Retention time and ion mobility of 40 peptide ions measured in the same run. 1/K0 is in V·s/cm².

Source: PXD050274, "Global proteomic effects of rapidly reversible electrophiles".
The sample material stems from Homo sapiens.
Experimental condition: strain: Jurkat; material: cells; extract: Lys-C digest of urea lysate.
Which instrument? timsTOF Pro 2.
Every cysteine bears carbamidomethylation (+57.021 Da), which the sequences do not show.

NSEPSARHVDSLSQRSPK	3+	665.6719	15.7	0.869
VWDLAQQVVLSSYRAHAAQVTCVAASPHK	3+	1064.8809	37.9	1.225
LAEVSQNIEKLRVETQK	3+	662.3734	27.8	0.911
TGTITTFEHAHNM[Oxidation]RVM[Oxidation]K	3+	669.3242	18.6	0.874
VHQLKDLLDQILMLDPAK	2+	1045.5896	50.8	1.216
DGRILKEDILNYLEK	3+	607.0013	38.4	0.846
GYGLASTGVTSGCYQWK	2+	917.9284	33.3	1.093
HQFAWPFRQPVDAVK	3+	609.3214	33.1	0.895
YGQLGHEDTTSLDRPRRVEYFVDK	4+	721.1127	26.1	0.908
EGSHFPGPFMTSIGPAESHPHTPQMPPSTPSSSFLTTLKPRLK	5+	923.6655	36.9	1.147
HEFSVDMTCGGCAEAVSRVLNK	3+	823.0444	32.9	1.019
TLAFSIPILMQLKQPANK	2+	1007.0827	46.1	1.273
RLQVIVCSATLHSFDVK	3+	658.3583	32.9	0.929
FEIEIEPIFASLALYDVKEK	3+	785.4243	52.5	1.059
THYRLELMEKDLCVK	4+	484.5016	28.9	0.790
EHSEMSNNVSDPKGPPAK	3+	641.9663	16.3	0.877
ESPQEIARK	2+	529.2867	15.2	0.808
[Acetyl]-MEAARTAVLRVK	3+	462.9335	30.2	0.746
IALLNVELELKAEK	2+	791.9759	38.4	1.090
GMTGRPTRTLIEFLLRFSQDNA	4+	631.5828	47.7	0.875
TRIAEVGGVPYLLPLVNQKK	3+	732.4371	37.6	1.017
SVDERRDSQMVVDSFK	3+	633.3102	26.4	0.883
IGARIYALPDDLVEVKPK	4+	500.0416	34.7	0.832
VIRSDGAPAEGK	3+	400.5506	13.9	0.730
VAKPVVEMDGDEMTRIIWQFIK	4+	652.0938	50.7	0.936
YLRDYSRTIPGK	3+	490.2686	21.2	0.812
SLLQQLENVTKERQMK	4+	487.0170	35.5	0.742
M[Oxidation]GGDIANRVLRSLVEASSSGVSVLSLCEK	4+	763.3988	49.3	0.986
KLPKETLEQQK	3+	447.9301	16.5	0.758
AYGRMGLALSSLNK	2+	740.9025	30.3	1.036
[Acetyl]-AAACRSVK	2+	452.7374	14.8	0.768
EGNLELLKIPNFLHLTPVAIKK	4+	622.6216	43.6	0.834
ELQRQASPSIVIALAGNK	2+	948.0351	33.7	1.137
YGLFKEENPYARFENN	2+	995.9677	32.9	1.127
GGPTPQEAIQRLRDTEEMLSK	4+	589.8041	39.0	0.844
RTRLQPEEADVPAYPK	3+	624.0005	23.3	0.893
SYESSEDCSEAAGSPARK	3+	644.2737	16.0	0.875
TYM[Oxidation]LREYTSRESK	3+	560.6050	19.7	0.814
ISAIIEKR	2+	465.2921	33.7	0.819
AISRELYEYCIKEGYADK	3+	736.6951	28.3	0.929